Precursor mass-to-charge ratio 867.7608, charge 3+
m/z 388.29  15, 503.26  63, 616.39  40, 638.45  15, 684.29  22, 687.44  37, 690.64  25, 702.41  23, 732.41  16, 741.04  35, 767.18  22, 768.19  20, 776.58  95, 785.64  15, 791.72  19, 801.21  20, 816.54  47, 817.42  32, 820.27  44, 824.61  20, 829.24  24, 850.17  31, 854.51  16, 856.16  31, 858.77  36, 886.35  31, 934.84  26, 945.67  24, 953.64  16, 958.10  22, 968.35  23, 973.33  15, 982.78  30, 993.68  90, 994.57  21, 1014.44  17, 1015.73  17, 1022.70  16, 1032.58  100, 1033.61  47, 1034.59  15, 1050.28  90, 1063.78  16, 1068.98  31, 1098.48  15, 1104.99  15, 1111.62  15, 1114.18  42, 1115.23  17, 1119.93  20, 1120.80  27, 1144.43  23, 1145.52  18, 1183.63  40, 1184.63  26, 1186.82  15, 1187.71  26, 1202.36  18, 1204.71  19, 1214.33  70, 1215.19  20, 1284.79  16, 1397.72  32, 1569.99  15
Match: LIEGGWDDPSITITASEEAIDNVR [99%]
Elemental formula: C112H177N29O42 | Precursor mass error: -0.0 ppm | Matched intensity: 55% | Bond coverage: 12 of 23 | Observed mass: 2600.261 Da | Residues whose order the peaks leave open: L1-D8, P9-I11, T14-A15, N22-V23
Assigned peaks:
* 388.29 = y3
* 503.26 = y4
* 616.39 = y5
* 638.45 = b6-H2O
* 687.44 = y6
* 690.64 = b13-H2O^2
* 741.04 = b14-H2O^2
* 776.58 = b15-H2O^2
* 785.64 = b15^2
* 816.54 = y7
* 829.24 = b16^2
* 858.77 = y16^2
* 886.35 = b8
* 958.10 = b18^2
* 993.68 = b19^2
* 1014.44 = y9-H2O
* 1032.58 = y9
* 1033.61 = y9 isotope
* 1050.28 = b20^2
* 1183.63 = b11
* 1184.63 = b11 isotope
* 1204.71 = y11
* 1214.33 = b23^2
* 1284.79 = b12
* 1397.72 = b13

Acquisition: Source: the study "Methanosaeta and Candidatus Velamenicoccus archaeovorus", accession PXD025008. Sample conditions: run type: fraction series; organism: Methanosaeta and Candidatus Velamenicoccus archaeovorus (enrichment culture); material: cells; medium: methanogenic medium with limonene as carbon source; fraction: gel slice 10. Digest: trypsin. MS/MS on LTQ Orbitrap Velos, fragmentation by CID. The fragment scans are low resolution (about ±0.5 m/z).